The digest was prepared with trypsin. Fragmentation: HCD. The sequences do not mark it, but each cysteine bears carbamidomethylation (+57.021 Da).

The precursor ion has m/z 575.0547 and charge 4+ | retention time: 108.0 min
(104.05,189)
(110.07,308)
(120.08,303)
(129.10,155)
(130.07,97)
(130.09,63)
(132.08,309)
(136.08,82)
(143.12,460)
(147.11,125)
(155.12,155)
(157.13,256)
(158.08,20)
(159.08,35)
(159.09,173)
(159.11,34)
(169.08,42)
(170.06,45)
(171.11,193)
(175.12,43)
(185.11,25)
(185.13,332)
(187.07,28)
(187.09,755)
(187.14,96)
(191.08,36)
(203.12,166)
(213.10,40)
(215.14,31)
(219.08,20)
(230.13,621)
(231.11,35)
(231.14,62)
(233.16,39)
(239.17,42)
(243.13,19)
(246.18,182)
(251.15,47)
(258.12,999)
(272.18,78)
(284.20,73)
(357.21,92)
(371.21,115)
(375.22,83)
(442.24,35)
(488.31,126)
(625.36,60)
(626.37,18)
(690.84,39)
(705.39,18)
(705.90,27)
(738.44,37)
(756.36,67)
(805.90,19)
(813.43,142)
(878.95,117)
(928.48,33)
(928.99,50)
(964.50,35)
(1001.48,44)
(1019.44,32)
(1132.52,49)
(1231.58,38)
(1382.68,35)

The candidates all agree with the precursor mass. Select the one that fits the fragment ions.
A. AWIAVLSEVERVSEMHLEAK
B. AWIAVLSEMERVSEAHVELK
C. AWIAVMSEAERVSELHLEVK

The peptide is AWIAVMSEAERVSELHLEVK (C).

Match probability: 99%
Interpreted peaks:
immonium M	104.05
immonium H	110.07
y1-H2O	129.10
y1-NH3	130.09
internal AV-CO	143.12
y1	147.11
internal IA-CO	157.13
immonium W	159.09
internal AV	171.11
internal IA	185.13
internal MS-CO	191.08
internal VM-CO	203.12
internal EL-CO	215.14
internal MS	219.08
a2	230.13
internal VM	231.11
internal EL	243.13
y2	246.18
internal LH	251.15
b2	258.12
internal IAV	284.20
y3-H2O	357.21
b3	371.21
y3	375.22
b4	442.24
y4	488.31
y5	625.36
y12^2	705.39
y12^2 iso1	705.90
y6	738.44
y14^2	813.43
y15^2	878.95
y16^2	928.48
y16^2 iso1	928.99